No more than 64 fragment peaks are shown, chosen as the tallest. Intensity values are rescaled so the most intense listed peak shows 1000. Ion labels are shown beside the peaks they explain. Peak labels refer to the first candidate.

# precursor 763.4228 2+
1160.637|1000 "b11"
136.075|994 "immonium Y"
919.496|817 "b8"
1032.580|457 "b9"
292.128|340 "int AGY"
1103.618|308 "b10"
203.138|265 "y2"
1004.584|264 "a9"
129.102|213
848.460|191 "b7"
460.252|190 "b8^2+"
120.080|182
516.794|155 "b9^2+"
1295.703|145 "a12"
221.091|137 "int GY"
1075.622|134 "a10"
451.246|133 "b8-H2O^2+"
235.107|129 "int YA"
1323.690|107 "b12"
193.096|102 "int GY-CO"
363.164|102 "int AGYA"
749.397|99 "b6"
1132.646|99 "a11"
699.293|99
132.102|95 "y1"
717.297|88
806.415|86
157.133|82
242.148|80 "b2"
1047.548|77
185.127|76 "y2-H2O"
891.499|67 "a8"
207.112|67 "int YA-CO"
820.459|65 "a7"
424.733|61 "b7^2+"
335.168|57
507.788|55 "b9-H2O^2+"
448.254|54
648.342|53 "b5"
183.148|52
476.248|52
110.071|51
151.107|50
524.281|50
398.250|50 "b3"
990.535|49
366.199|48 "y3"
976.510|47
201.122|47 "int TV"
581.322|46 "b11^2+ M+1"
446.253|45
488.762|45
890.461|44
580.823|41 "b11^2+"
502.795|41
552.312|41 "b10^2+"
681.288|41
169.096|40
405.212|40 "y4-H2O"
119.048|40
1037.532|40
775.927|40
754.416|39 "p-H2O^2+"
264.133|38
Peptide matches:
1. LQRSYTVAIAGYAL	high, 99%
Monoisotopic mass: 1524.8300 Da | Intensity explained: 81% | Bonds covered: 11 of 13 | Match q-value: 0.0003 | Protein's organism: Homo sapiens

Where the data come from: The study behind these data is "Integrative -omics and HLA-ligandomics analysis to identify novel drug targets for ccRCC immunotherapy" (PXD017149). Species sampled: Homo sapiens. Sample details: material: tumor tissue; clinical group: clear cell renal cell carcinoma; extract: HLA class II peptides (Tü39 and L243 immunoprecipitation). There was no protease digestion in this experiment. Tandem mass spectra were obtained on LTQ Orbitrap by means of HCD fragmentation.